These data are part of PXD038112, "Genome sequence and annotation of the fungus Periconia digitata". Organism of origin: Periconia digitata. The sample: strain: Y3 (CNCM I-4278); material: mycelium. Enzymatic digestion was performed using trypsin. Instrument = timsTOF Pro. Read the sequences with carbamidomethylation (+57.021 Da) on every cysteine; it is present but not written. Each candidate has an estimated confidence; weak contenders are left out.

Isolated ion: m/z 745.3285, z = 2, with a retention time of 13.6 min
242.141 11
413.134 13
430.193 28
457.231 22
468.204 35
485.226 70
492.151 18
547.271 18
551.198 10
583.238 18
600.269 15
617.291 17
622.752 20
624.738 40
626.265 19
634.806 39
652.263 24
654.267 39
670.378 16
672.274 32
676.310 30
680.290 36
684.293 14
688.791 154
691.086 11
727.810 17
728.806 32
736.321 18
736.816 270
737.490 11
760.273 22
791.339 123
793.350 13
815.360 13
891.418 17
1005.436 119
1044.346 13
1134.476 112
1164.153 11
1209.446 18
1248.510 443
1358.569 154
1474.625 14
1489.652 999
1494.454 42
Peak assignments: 468.204: b4-NH3 | 485.226: b4 | 547.271: y5 | 583.238: b5-NH3 | 600.269: b5 | 676.310: y6 | 688.791: y12++ | 736.321: prec-H2O++ | 736.816: prec-NH3++ | 791.339: y7 | 1005.436: y9 | 1134.476: y10 | 1248.510: y11 | 1358.569: y12-H2O | 1489.652: prec
Peptide matches:
  LQNEDVDEDDAVK - 99%
Modifications: none; Elemental formula: C60H96N16O28; Monoisotopic mass: 1488.6580 Da; Error: -10.4 ppm; Protein match: DUF7721 domain-containing protein (PDIGIT_LOCUS1801, A0A9W4U2K2); Protein positions: 230-242; Organism: Periconia digitata; Neutral mass: 1488.642 Da; Order not shown by the fragments: D9-K13